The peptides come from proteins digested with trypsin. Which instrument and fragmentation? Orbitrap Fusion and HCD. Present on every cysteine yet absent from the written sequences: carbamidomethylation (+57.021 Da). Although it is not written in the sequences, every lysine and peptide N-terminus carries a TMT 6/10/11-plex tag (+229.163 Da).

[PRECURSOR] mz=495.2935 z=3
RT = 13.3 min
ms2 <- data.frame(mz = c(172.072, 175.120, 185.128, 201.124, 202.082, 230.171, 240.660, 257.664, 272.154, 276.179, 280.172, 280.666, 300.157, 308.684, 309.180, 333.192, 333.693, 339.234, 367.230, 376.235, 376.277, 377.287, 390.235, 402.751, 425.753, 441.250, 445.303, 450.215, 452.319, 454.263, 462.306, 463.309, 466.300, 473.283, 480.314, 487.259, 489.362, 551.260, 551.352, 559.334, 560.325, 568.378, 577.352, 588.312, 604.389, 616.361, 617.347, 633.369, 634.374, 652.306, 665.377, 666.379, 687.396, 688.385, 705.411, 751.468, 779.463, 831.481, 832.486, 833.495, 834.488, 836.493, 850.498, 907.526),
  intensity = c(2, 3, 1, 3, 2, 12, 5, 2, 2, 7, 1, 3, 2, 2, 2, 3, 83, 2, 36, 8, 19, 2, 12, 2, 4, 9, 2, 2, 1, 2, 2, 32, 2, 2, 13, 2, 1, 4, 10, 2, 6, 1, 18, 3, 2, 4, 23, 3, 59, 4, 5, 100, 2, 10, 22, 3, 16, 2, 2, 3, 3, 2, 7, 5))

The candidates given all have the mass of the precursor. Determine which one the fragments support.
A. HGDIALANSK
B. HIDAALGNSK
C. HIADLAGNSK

Select C (HIADLAGNSK). A count of matched b and y ions gives 8 for A, 14 for B and 18 for C.

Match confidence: 99%
Ion assignments:
  376.277 y1+
  463.309 y2+
  577.352 y3+
  634.374 y4+
  705.411 y5+
  367.230 b1+
  480.314 b2+
  240.660 b2++
  551.352 b3+
  276.179 b3++
  666.379 b4+
  333.693 b4++
  779.463 b5+
  390.235 b5++
  850.498 b6+
  425.753 b6++
  907.526 b7+
  454.263 b7++
  445.303 y2-H2O+
  560.325 y3-NH3+
  280.172 y3-H2O++
  280.666 y3-NH3++
  616.361 y4-H2O+
  617.347 y4-NH3+
  308.684 y4-H2O++
  309.180 y4-NH3++
  687.396 y5-H2O+
  688.385 y5-NH3+
  462.306 b2-H2O+
  832.486 b6-H2O+
  339.234 a1+
  452.319 a2+
  751.468 a5+
  172.072 internal-GN
  185.128 internal-IA
  202.082 internal-NS
  300.157 internal-IAD
  230.171 cleaved tag